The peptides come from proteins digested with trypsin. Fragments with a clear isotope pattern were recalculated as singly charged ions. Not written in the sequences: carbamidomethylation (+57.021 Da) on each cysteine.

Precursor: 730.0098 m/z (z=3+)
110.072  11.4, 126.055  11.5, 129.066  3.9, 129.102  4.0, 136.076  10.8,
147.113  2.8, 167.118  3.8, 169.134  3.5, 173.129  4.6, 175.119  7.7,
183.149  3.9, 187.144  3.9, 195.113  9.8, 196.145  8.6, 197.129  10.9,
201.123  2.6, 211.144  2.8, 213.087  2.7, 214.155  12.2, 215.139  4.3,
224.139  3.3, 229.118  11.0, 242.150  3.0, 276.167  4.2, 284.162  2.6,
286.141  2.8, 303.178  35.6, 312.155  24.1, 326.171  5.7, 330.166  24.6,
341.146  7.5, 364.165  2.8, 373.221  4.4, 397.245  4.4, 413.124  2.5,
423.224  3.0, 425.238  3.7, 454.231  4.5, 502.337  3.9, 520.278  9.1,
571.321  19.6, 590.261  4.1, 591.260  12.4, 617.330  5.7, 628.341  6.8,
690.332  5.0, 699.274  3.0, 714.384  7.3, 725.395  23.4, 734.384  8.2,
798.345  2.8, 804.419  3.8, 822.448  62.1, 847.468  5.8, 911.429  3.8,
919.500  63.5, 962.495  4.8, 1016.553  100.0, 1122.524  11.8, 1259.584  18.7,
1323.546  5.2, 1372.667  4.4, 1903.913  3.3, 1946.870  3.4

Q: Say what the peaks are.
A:
175.119,y1
276.167,y2
373.221,y3
571.321,y5
734.384,y6
847.468,y7
962.495,y8
1122.524,y9
1259.584,y10
1372.667,y11
1946.870,y16
242.150,b2
224.139,b2-H2O
699.274,b6-H2O
798.345,b7-H2O
911.429,b8-H2O
1323.546,b11-H2O
214.155,a2
413.124,internal HCD
110.072,imm(H)
136.076,imm(Y)

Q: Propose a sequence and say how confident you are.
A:
* QIMDDNVIHCDIYPTPTR, very strong

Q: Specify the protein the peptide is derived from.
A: GATOR complex protein Iml1 isoform X1 (LOC118267237, A0A9R0E3W5, Spodoptera frugiperda), residues 932 to 949.

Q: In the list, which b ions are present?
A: b2.